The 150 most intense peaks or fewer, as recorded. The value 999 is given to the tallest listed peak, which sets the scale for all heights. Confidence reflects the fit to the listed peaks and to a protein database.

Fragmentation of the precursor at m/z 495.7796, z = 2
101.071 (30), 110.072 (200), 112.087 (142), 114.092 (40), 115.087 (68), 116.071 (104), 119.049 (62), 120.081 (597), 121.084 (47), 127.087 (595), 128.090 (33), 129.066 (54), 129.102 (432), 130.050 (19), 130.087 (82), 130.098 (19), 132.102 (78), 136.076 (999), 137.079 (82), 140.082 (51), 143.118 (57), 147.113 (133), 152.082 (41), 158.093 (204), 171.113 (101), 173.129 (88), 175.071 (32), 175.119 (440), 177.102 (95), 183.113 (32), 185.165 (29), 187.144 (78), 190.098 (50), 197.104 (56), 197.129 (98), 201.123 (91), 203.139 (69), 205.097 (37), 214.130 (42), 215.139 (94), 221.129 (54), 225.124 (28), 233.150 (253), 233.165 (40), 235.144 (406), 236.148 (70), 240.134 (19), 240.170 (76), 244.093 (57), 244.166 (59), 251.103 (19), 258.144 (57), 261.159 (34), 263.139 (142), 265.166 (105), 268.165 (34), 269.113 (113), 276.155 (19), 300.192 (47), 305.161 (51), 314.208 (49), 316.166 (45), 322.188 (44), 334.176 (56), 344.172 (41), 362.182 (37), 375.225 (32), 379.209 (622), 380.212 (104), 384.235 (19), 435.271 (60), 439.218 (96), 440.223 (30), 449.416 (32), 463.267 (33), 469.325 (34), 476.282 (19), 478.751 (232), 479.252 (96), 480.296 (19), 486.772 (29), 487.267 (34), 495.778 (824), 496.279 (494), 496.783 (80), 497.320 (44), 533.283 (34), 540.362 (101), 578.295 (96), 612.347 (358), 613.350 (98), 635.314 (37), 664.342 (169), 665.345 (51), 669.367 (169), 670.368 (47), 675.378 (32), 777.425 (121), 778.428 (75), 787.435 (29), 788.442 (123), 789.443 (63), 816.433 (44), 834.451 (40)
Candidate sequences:
1. (cam)-RLGLDGFR (probable)
PTMs: carbamidomethylation on the N-terminus
Cleavages seen: 6 of 7
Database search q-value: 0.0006
Neutral mass: 989.545 Da
Residues whose order the peaks leave open: L4-D5
Ion assignments: Imm-R-NH3 (112.087), Imm-F (120.081), Imm-F iso1 (121.084), y1-NH3 (158.093), y1 (175.119), b1 (214.130), y2-NH3 (305.161), y2 (322.188), y3-NH3 (362.182), y3 (379.209), y3 iso1 (380.212), b3 (384.235), b4-NH3 (480.296), prec-H2O(2+) (486.772), prec-NH3(2+) (487.267), prec(2+) (495.778), prec(2+) iso1 (496.279), prec(2+) iso2 (496.783), b5 (612.347), b5 iso1 (613.350), y6 (664.342), y6 iso1 (665.345), b6 (669.367), b6 iso1 (670.368), y7 (777.425), y7 iso1 (778.428), a7 (788.442), a7 iso1 (789.443), b7 (816.433)

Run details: Species sampled: Equus caballus. The enzyme used for digestion was trypsin. Instrument of acquisition: Q Exactive.